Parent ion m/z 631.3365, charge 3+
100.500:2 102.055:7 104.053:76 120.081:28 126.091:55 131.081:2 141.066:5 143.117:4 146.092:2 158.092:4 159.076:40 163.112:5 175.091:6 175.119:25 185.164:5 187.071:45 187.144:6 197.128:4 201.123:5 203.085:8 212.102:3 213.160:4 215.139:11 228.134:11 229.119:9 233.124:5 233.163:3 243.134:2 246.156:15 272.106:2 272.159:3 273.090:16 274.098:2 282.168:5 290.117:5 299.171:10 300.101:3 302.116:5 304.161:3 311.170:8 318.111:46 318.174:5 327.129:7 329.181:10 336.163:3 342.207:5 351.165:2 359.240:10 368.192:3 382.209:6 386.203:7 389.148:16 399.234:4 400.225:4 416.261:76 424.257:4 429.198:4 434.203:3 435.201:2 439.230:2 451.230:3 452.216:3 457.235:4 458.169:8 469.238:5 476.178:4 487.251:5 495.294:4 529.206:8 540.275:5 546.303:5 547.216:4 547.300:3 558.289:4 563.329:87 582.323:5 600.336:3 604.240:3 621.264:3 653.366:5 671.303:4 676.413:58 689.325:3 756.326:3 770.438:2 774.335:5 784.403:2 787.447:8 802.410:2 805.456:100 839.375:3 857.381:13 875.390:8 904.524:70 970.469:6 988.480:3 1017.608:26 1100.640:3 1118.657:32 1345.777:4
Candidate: DAMASAGK(ac)TLVELFGLAR - 99%
Modified residues: acetylation on K8; Molecular formula: C83H138N22O26S; Calculated mass: 1890.9873 Da; Mass error: +0.2 ppm; Share of listed intensity explained: 85%; Protein's organism: Streptomyces coelicolor; Neutral mass: 1890.988 Da
Annotated peaks: {"y7": 805.456, "y5": 563.329, "M immonium": 104.053, "y4": 416.261, "y8": 904.524, "y6": 676.413, "K(ac)-17 immonium": 126.091, "b3": 318.111, "b2": 187.071, "a2": 159.076, "y10": 1118.657, "F immonium": 120.081, "y9": 1017.608, "y1": 175.119, "b4": 389.148, "y2": 246.156, "b9-18": 857.381, "internal GK(ac)": 228.134, "internal TL": 215.139, "internal AGK(ac)": 299.171, "y3": 359.240, "internal GK(ac)T": 329.181, "internal VE": 229.119, "internal GK(ac)T-18": 311.170, "internal AM": 203.085, "b5-18": 458.169, "y7-18": 787.447, "b9": 875.390, "b6-18": 529.206, "E immonium": 102.055, "internal SAGK(ac)": 386.203, "b10-18": 970.469, "internal TL-28": 187.144, "internal AM-28": 175.091, "internal VE-28": 201.123, "y5^2": 282.168, "internal LV-28": 185.164, "a3": 290.117, "y5-17": 546.303, "y4-17": 399.234, "b6": 547.216, "b5": 476.178, "K(ac) immonium": 143.117, "b9-18^2": 429.198, "y12": 1345.777, "internal LV": 213.160, "y1-17": 158.092, "internal TL-18": 197.128, "internal K(ac)T": 272.159, "b3-18": 300.101, "b10": 988.480, "b7": 604.240, "y10-18": 1100.640, "internal EL": 243.134}

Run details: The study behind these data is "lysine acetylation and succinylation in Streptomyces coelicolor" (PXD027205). The specimen is from Streptomyces coelicolor. Sample conditions: strain: M145; material: mycelium cells; medium: TSB with 50 mM glucose; time: log phase, 2 days. The peptides result from digestion with trypsin. Fragmentation: HCD; instrument: Q Exactive HF-X.